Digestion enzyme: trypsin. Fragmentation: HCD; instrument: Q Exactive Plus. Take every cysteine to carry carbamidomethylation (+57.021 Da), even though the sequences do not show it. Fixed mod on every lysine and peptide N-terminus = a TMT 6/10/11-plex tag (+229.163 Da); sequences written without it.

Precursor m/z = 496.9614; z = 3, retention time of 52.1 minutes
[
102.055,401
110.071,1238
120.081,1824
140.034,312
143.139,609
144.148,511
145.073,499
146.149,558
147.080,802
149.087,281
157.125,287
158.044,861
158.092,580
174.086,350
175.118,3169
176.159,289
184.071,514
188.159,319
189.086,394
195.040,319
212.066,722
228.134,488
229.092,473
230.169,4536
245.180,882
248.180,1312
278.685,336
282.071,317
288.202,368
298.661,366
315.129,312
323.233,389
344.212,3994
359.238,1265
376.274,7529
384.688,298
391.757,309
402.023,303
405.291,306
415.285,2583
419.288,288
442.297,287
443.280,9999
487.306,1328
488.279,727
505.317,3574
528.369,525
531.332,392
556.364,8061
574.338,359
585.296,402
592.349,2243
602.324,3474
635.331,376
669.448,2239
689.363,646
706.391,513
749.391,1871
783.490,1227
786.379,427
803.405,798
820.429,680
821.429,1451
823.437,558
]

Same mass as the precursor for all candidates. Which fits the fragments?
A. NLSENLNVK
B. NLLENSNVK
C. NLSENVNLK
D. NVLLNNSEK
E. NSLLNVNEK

(D)
The counts of b and y ions that match are 2 for A, 2 for B, 3 for C, 10 for D and 3 for E.

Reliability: confident, 99%
Interpreted peaks: [(443.280, "b2"), (556.364, "b3"), (376.274, "y1"), (230.169, "intact tag"), (344.212, "b1"), (505.317, "y2"), (415.285, "a2"), (592.349, "y3"), (669.448, "b4"), (487.306, "y2-H2O"), (783.490, "b5"), (803.405, "y5-NH3"), (820.429, "y5"), (689.363, "y4-NH3"), (528.369, "a3"), (706.391, "y4"), (228.134, "internal-LN"), (229.092, "internal-NN"), (102.055, "immonium E"), (574.338, "y3-H2O")]